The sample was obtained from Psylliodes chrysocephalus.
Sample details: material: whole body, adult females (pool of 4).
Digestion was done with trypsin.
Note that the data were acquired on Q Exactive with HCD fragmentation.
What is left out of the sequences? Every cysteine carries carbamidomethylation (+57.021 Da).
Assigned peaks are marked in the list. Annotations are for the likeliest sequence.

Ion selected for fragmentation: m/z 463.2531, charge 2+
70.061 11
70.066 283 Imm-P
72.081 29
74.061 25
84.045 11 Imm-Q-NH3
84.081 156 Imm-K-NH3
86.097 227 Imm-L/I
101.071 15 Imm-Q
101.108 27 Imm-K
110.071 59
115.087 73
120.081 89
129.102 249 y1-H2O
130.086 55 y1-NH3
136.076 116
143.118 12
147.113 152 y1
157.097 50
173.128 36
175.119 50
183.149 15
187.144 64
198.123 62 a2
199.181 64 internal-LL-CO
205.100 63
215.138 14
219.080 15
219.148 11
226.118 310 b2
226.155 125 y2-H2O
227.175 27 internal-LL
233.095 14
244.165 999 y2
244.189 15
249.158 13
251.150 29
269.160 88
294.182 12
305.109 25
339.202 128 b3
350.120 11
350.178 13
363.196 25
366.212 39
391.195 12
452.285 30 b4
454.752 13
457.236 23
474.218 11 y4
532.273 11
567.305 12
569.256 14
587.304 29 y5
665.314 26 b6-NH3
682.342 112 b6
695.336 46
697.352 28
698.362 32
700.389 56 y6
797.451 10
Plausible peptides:
#1 PQLLDDPK [very strong]
Modified residues: none
Chemical formula: C41H68N10O14
Theoretical neutral mass: 924.4916 Da
Error: +0.0 ppm
Share of listed intensity explained: 72%
Cleavages seen: 5 of 7
Neutral mass: 924.492 Da
Specificity: one end was not made by the enzyme